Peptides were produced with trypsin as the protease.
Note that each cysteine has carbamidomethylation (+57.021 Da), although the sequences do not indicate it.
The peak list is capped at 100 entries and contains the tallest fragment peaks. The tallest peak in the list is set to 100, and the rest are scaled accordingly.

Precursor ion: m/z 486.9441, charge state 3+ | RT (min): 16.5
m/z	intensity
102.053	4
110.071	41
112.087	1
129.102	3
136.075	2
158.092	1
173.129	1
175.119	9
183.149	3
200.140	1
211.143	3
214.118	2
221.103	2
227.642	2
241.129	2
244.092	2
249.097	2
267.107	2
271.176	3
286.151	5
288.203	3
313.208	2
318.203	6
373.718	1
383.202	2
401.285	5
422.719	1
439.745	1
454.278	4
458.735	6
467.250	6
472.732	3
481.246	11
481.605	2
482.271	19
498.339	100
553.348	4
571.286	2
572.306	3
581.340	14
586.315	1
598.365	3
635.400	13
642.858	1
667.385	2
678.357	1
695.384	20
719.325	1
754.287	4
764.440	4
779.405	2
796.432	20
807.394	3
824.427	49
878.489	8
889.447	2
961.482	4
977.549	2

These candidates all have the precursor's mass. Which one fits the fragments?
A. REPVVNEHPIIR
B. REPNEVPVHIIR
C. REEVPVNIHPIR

A

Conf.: secure
Peak labels:
ion	m/z
immonium H	110.07
immonium R-NH3	112.09
y1-NH3	158.09
y1	175.12
int(PI-CO)	183.15
int(PI)	211.14
int(VN)	214.12
int(NE)	244.09
int(EH-H2O)	249.10
int(EH)	267.11
y2-NH3	271.18
b2	286.15
y2	288.20
y5++	318.20
y6-H2O++	373.72
b3	383.20
y3	401.29
y7++	439.75
a4	454.28
b8-NH3++	472.73
b8++	481.25
b4	482.27
y4	498.34
a5	553.35
b5	581.34
b10++	586.32
y5	635.40
b11++	642.86
a6	667.39
b6-NH3	678.36
b6	695.38
y6	764.44
a7	796.43
b7-NH3	807.39
b7	824.43
y7	878.49
b8	961.48
y8	977.55